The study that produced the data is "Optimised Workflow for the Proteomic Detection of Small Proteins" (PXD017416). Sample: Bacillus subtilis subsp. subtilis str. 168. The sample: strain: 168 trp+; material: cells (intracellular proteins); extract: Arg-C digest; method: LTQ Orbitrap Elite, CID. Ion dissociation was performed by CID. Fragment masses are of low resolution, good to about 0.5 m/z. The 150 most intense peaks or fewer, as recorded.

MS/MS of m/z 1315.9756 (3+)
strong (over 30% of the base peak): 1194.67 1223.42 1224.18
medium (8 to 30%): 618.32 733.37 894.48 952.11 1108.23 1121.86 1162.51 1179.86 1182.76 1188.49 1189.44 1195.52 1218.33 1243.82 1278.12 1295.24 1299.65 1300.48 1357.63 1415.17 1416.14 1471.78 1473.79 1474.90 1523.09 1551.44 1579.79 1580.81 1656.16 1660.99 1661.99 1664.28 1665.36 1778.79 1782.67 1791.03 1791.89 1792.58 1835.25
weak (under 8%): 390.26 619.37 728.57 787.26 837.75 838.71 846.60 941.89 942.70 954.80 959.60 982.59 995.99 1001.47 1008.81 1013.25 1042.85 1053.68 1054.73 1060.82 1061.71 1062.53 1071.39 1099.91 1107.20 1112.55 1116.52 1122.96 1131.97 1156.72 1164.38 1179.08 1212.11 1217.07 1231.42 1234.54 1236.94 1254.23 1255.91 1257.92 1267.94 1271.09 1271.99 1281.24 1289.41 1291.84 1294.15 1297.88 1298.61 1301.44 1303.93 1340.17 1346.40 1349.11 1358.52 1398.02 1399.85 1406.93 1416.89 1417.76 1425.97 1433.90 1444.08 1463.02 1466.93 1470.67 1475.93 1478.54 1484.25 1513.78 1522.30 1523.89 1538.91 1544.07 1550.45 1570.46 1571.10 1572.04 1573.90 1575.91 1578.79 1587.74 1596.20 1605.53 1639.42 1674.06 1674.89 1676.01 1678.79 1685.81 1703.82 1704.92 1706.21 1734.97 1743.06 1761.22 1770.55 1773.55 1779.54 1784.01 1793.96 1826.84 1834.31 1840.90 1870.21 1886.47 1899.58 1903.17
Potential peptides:
* NYSPYYNTIDDLKDQIVDLTVGNN[+0.9840]KTLLDIDNTR isolated at M+1	75%
* NYSPYYN[+0.9840]TIDDLKDQIVDLTVGNN[+0.9840]KTLLDIDNTR	5%
The 1 Da shift has two readings: isotope or deamidation.
Precursor neutral mass: 3944.905 Da (M+1 peak)
Peak labels, taking the likeliest candidate: {"1194.67": "y_31(3+)", "1223.42": "y_32(3+)", "1791.03": "y_31(2+)", "894.48": "y_16(2+)", "618.32": "y_5", "1188.49": "y_10 or y_31-H2O(3+)", "1357.63": "y_24(2+)", "1415.17": "y_25(2+)", "1579.79": "y_28(2+)", "1664.28": "b_29(2+)", "1778.79": "b_31(2+)", "1471.78": "y_26(2+)", "952.11": "y_17(2+)", "1243.82": "y_22(2+)", "1121.86": "y_20(2+)", "1660.99": "y_29(2+)", "733.37": "y_6", "1179.86": "y_21(2+)", "1835.25": "b_32(2+)", "1522.30": "y_27(2+)", "1573.90": "y_14", "619.37": "y_5 13C", "959.60": "y_8", "390.26": "y_3", "1231.42": "b_10", "1116.52": "b_9", "1587.74": "b_13"}